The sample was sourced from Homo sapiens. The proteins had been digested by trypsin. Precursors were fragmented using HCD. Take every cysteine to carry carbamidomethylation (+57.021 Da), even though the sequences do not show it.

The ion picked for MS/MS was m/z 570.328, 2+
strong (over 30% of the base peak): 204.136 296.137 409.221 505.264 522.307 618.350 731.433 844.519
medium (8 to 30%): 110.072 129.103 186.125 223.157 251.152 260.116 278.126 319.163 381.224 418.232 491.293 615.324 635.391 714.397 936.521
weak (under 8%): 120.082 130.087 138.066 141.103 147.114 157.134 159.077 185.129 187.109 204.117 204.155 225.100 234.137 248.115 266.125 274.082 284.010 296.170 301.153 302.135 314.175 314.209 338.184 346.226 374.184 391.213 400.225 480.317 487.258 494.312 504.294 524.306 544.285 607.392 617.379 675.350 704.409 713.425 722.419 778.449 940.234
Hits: {"ASHILISVDGK": "firm"}
Chemical formula: C50H86N14O16
Intensity explained: 90%
Observed mass: 1138.641 Da
Residues the ladder does not order: A1-S2
Peaks accounted for:
- 110.072: imm H
- 129.103: y1-H2O
- 130.087: y1-NH3
- 147.114: y1
- 159.077: b2
- 186.125: y2-H2O
- 187.109: y2-NH3
- 204.136: y2
- 223.157: internal-HI-CO
- 225.100: internal-SH
- 251.152: internal-HI
- 278.126: b3-H2O
- 296.137: b3
- 301.153: y3-H2O
- 302.135: y3-NH3
- 314.209: internal-LIS
- 319.163: y3
- 338.184: internal-SHI
- 381.224: a4
- 391.213: b4-H2O
- 400.225: y4-H2O
- 409.221: b4
- 418.232: y4
- 487.258: y5-H2O
- 491.293: y9 2+
- 494.312: a5
- 504.294: b5-H2O
- 505.264: y5
- 522.307: b5
- 607.392: a6
- 617.379: b6-H2O
- 618.350: y6
- 635.391: b6
- 704.409: b7-H2O
- 713.425: y7-H2O
- 722.419: b7
- 731.433: y7
- 844.519: y8
- 936.521: b9